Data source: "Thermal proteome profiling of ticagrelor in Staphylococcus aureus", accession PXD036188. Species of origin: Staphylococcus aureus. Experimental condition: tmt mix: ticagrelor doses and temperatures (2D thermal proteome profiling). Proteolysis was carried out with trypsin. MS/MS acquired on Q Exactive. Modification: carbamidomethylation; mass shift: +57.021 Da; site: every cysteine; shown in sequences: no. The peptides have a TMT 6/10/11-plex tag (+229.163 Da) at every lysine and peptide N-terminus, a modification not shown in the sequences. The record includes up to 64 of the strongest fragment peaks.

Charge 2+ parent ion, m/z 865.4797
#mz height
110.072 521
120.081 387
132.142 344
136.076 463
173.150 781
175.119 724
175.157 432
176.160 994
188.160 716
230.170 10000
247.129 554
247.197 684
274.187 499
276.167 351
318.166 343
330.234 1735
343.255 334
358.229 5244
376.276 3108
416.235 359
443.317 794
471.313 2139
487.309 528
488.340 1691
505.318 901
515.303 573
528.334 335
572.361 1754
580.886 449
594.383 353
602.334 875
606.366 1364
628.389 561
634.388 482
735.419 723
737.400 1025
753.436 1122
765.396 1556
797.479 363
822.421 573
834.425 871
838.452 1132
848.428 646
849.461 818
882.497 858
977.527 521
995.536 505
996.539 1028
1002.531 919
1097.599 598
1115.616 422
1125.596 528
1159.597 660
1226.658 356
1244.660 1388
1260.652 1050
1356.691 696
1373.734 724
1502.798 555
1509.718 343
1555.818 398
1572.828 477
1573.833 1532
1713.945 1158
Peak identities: 376.276 (y1+); 505.318 (y2+); 606.366 (y3+); 753.436 (y4+); 995.536 (y6+); 358.229 (b1+); 471.313 (b2+); 572.361 (b3+); 735.419 (b4+); 849.461 (b5+); 977.527 (b6+); 487.309 (y2-H2O+); 330.234 (a1+); 443.317 (a2+); 120.081 (F immonium); 136.076 (Y immonium); 230.170 (intact tag)
Peptide matches:
- QLTYNQFTEK | 99%
PTMs: only the fixed ones; Theoretical neutral mass: 1728.9452 Da; Matched intensity: 49%; Bonds covered: 9 of 9; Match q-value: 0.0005